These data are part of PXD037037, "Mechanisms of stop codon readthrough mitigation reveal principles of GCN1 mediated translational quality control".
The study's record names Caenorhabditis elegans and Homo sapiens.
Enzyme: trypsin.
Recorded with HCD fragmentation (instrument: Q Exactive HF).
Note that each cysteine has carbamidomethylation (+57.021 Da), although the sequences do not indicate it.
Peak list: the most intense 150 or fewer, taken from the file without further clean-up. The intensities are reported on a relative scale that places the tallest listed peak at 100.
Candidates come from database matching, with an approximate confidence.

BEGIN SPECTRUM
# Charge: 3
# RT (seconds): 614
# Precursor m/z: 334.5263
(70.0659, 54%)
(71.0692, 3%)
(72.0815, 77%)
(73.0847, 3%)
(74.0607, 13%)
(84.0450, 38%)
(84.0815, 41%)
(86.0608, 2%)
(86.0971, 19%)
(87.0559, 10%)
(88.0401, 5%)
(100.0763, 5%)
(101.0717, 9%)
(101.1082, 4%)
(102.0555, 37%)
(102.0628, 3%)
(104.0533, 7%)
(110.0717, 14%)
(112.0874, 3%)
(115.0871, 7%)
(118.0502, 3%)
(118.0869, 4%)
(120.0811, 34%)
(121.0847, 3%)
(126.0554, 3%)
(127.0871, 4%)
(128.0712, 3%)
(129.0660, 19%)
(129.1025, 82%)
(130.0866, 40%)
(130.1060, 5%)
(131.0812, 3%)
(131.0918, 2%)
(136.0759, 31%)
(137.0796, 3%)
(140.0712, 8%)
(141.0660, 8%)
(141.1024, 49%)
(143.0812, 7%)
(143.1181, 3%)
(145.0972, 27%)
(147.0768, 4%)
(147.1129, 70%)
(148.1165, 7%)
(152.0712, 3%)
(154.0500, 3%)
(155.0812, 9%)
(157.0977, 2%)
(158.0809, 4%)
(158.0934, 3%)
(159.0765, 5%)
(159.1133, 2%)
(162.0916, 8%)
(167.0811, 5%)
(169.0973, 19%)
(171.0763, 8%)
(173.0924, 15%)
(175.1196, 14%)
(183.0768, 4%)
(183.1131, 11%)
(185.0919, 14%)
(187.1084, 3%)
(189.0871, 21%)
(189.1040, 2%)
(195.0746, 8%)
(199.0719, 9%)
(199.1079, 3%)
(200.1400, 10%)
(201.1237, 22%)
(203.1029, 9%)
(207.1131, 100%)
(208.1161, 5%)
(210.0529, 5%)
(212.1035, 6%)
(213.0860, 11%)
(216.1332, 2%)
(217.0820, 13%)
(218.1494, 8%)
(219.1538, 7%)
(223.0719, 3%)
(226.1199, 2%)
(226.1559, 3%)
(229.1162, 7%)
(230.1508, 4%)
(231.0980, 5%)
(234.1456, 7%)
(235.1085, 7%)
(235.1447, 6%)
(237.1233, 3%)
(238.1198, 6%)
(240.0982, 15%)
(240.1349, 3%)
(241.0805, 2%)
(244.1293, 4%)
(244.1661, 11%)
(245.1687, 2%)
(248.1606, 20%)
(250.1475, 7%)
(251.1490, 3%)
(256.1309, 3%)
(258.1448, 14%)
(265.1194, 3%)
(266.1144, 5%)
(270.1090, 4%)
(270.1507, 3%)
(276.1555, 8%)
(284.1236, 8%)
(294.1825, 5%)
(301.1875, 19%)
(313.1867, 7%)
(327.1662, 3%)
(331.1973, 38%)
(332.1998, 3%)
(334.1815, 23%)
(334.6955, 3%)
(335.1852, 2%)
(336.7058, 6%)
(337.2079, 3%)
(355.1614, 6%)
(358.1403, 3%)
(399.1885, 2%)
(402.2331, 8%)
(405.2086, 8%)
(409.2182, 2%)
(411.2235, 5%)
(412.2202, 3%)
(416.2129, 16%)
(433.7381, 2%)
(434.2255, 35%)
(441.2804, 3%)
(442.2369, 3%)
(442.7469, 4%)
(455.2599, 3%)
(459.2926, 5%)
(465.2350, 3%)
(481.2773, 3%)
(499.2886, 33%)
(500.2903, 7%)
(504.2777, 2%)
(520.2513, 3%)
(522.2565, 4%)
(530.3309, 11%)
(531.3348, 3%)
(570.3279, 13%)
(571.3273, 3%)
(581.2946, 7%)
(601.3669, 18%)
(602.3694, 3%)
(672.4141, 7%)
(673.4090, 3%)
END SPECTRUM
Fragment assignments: 70.0659 immonium P, 71.0692 immonium P 13C, 72.0815 immonium V, 73.0847 immonium V 13C, 74.0607 y1(2+), 84.0450 immonium E-H2O, 84.0815 immonium K-NH3, 101.1082 immonium K, 102.0555 immonium E, 129.1025 y1-H2O, 130.0866 y1-NH3, 130.1060 y1-H2O 13C, 131.0918 y1-NH3 13C, 147.1129 y1, 148.1165 y1 13C, 157.0977 y3-H2O(2+), 201.1237 a2, 216.1332 y2-H2O, 226.1199 int TAA-H2O, 229.1162 b2, 230.1508 y4(2+), 234.1456 y2, 244.1293 int TAA, 301.1875 y6(2+), 313.1867 y3-H2O, 331.1973 y3, 332.1998 y3 13C, 336.7058 y7(2+), 337.2079 y7(2+) 13C, 441.2804 y4-H2O, 442.7469 y9-H2O(2+), 459.2926 y4, 530.3309 y5, 531.3348 y5 13C, 601.3669 y6, 602.3694 y6 13C
Putative peptide: VETAAAKPSK, 99%
Molecular formula: C43H76N12O15; Calculated monoisotopic mass: 1000.5553 Da; Error: +1.8 ppm; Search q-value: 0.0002; Protein match: Cytochrome b5 heme-binding domain-containing protein (cytb-5.2, O01816); Location: 90-99; Organism: Caenorhabditis elegans; Measured neutral mass: 1000.557 Da; Order taken from the database: V1-E2